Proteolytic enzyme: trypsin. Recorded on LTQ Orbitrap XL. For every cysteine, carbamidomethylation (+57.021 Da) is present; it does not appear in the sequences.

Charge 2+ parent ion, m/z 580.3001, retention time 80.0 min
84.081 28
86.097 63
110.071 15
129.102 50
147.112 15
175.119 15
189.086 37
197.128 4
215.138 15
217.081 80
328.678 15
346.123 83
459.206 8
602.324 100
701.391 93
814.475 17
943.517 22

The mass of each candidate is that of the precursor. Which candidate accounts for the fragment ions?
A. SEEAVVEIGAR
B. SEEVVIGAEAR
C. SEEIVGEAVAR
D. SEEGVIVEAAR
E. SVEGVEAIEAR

C. b and y ions matched: 5 for A, 5 for B, 8 for C, 5 for D and 1 for E.

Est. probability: 0.99
Peak assignments: L/I immonium (86.097); y(1) (175.119); a(2) (189.086); b(2) (217.081); b(3) (346.123); b(4) (459.206); y(6) (602.324); y(7) (701.391); y(8) (814.475); y(9) (943.517)